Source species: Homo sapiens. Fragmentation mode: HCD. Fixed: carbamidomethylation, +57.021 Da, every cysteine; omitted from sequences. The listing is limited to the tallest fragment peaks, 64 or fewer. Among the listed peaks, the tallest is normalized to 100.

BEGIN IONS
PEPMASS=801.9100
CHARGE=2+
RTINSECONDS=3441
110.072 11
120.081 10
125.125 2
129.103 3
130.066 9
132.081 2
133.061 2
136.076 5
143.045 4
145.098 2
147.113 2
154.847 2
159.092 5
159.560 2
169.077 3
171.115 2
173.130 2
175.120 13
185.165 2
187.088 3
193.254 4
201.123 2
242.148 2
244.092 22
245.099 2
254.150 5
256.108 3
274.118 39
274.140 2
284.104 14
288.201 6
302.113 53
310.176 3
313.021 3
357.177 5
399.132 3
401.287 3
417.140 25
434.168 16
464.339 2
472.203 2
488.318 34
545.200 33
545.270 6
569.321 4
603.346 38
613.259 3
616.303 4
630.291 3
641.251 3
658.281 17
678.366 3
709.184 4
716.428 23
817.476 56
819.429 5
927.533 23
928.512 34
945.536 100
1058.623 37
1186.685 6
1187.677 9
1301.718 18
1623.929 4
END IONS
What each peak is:
- imm. W, 159.092
- internal SL-28, 173.130
- y1, 175.120
- internal SL, 201.123
- internal QI, 242.148
- internal DQ, 244.092
- a2, 274.118
- b2-18, 284.104
- y2, 288.201
- b2, 302.113
- internal DQI, 357.177
- b3-18, 399.132
- y3, 401.287
- b3, 417.140
- y4, 488.318
- b4, 545.200
- y5, 603.346
- a5, 630.291
- b5-17, 641.251
- b5, 658.281
- y6, 716.428
- y7, 817.476
- y8-18, 927.533
- y8-17, 928.512
- y8, 945.536
- y9, 1058.623
- y10, 1186.685
- y11, 1301.718
Leading candidate: DWDQIQTIDSLLR (99%)
Modified residues: none
Formula: C70H111N19O24
Precursor mass error: +0.3 ppm
Intensity explained: 81%
Cleavages seen: 11 of 12
Taxon: Homo sapiens
Measured neutral mass: 1601.805 Da